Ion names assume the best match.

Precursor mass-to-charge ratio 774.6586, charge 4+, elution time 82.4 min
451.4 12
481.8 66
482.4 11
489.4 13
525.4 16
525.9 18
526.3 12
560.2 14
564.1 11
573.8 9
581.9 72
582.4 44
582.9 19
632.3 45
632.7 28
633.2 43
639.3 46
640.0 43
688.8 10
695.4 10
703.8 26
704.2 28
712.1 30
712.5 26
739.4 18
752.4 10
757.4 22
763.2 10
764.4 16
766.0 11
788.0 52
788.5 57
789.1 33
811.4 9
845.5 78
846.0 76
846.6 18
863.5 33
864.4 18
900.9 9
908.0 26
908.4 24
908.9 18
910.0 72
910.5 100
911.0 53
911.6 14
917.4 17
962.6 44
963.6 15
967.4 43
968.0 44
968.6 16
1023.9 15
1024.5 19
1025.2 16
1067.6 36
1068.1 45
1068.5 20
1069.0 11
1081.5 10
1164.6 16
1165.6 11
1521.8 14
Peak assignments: 489.4 -> b(2) | 564.1 -> y(12)+++ | 581.9 -> y(7)++ | 632.3 -> y(8)++ | 704.2 -> b(11)++ | 712.1 -> y(16)+++ | 752.4 -> b(12)-H2O++ | 764.4 -> y(18)+++ | 788.0 -> y(11)++ | 845.5 -> y(12)++ | 863.5 -> b(6) | 864.4 -> b(6) isotope | 910.0 -> y(13)++ | 917.4 -> b(15)++ | 962.6 -> b(7) | 963.6 -> b(7) isotope | 967.4 -> b(16)++ | 1024.5 -> y(15)++ | 1068.1 -> y(16)++ | 1164.6 -> b(9) | 1165.6 -> b(9) isotope | 1521.8 -> b(12)
Ranking:
1) [TMTpro]-ALSDDGVSDLEDPTLTPLK[TMTpro]DTER - 0.99
Modifications: a TMTpro tag on the N-terminus and a TMTpro tag on K19; Chemical formula: C120[13C]14H221N29[15N]4O49; Monoisotopic mass: 3094.6167 Da; Error: -3.7 ppm; Intensity explained: 39%; Bonds covered: 11 of 22; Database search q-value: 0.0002; From protein: Gasdermin-E (GSDME, O60443); Residues: 422-444; Species: Homo sapiens; Observed mass: 3094.605 Da; Stretches of unproven order: A1-L2, S3-D5, P13-L15, P17-R23

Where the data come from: Sampled organism(s): Homo sapiens. The study examines changes in RNA-binding proteins in malignant pleural mesothelioma using orthogonal organic phase separation (OOPS). Interfaces (RNA-bound proteins) and inputs (total proteome) of three patient-derived mesothelioma cell lines and healthy primary control cells grown under standard conditions were TMT-multiplexed and analysed, with each deposited result covering all cell lines. The sample: material: cultured cells; mixed conditions: mesothelioma patient-derived cell lines 7T, 8T, 13T and healthy primary control cells. Proteolysis: trypsin. These are CID spectra acquired on Orbitrap Fusion Lumos. Fragment tolerance: 0.5 m/z.